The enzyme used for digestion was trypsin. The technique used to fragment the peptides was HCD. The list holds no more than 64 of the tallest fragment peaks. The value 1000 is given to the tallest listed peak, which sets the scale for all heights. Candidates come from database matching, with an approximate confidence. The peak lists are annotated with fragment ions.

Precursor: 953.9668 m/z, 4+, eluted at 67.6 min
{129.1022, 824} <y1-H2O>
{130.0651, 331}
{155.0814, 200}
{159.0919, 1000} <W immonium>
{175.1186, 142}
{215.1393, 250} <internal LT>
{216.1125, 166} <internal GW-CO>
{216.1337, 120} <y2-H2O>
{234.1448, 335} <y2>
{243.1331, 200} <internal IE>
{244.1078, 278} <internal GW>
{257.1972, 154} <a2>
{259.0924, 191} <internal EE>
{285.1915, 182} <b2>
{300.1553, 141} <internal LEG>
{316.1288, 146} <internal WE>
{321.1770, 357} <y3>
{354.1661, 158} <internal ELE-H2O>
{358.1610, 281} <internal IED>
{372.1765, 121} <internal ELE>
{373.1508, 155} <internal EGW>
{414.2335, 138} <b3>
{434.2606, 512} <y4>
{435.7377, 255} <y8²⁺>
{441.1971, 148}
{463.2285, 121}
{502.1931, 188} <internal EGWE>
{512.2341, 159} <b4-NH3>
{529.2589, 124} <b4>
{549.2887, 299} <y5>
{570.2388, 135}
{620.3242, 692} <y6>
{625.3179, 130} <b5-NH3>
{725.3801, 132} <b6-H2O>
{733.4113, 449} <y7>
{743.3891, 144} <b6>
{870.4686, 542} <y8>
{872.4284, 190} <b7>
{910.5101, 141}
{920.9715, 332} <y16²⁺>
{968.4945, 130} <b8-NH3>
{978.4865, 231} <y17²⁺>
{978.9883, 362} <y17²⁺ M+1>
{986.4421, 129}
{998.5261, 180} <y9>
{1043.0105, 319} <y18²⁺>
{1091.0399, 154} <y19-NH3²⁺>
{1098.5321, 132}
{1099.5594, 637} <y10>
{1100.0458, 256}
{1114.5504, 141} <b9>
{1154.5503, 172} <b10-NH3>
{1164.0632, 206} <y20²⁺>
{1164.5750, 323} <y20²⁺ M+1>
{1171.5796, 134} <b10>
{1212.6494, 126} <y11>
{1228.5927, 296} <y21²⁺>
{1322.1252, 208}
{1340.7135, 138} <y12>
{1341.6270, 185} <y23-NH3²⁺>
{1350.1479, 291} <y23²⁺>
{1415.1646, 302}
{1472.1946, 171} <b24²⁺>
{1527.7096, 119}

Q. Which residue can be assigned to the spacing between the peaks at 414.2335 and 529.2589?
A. The gap equals 115.0254 and corresponds to aspartate (D), which has a residue mass of 115.0269.

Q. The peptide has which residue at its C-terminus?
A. Lysine, symbol K.

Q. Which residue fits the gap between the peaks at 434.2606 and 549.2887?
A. For a gap of 115.0281, the match is aspartate (D), with residue mass 115.0269.

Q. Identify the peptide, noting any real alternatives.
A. (carb)-KIEDLTELEGWEELEDNEKEQITQHIADLSSK
Confidence: very high, 99%

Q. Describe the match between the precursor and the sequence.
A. m/z calculated: 953.9642. Resulting error: +2.8 ppm.